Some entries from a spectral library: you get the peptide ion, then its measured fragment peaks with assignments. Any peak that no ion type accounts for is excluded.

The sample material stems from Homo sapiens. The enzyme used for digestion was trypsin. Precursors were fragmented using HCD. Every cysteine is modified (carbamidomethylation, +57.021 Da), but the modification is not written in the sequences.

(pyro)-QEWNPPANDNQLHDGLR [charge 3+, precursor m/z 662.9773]
[
141.103 ... 7 = int(PA-CO);
159.093 ... 90 = Imm-W;
169.098 ... 7 = int(PA);
175.120 ... 20 = y1;
241.083 ... 11 = b2;
299.161 ... 8 = y5^2;
301.132 ... 42 = int(WN);
345.227 ... 100 = y3;
398.169 ... 12 = int(PAND);
409.152 ... 9 = b3-H2O;
427.164 ... 19 = b3;
460.254 ... 31 = y4;
591.291 ... 9 = y10^2;
597.314 ... 48 = y5;
626.809 ... 11 = y11^2;
666.824 ... 14 = y12-NH3^2;
675.336 ... 47 = y12^2;
710.399 ... 24 = y6;
714.856 ... 11 = y13-H2O^2;
715.354 ... 16 = y13-NH3^2;
723.862 ... 98 = y13^2;
952.502 ... 21 = y8;
1349.672 ... 7 = y12
]
Match probability: 99%